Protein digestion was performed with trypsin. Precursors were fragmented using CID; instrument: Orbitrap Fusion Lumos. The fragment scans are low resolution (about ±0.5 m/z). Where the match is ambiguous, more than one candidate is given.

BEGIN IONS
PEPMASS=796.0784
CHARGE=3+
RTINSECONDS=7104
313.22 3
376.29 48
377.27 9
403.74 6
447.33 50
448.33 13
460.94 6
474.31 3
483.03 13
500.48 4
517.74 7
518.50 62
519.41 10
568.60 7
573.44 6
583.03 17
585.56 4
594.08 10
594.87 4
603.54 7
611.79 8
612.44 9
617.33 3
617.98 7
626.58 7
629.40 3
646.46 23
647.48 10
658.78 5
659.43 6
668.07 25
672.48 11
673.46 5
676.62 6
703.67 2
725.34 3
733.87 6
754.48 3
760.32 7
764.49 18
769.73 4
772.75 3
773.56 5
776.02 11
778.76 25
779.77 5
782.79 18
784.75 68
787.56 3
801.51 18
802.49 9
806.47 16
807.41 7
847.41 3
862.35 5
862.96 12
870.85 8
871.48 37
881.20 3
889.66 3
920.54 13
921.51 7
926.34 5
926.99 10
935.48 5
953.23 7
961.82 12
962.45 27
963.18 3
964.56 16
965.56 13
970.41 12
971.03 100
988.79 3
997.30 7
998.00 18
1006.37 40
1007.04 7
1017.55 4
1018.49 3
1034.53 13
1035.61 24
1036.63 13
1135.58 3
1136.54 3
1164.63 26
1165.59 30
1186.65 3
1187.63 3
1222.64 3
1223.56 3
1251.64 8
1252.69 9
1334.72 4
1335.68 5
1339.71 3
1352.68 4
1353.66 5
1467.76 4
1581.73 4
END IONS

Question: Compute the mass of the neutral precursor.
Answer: 2385.213 Da, the result of (m/z minus 1.00728) times 3.

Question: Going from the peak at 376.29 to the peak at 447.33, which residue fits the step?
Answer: Between the peaks lies a gap of 71.04, matching alanine (A), for which the residue mass is 71.04.

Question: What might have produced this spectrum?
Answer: (tmt)-LMVVEYAESTNNC(cam)QAAK(tmt), secure

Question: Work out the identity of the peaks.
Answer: 518.50 y3; 447.33 y2; 376.29 y1; 1006.37 b16++; 1164.63 b8; 668.07 b10-H2O++ or y10-NH3++; 1035.61 b7; 646.46 y4; 801.51 b5; 583.03 b8++; 806.47 y5; 964.56 b6; 483.03 b6++; 1034.53 y7; 1036.63 b7 M+1; 448.33 y2 M+1; 920.54 y6; 970.41 b15++; 672.48 b4; 647.48 y4 M+1; 519.41 y3 M+1; 802.49 b5 M+1; 377.27 y1 M+1; 611.79 y9++; 870.85 b13++; 1251.64 b9; 921.51 y6 M+1; 807.41 y5 M+1; 573.44 b3; 733.87 b11++; 403.74 y5++; 673.46 b4 M+1; 1352.68 b10; 1222.64 y9; 629.40 y4-NH3; 617.33 b9-H2O++; 1135.58 y8; 474.31 b2

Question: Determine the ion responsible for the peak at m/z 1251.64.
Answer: The ion observed at m/z 1251.64 is b9. It represents the first 9 residues (LMVVEYAES), charge 1+.

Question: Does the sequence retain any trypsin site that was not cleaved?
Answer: No.

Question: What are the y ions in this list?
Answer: y1, y2, y3, y4, y5, y6, y7, y8 and y9.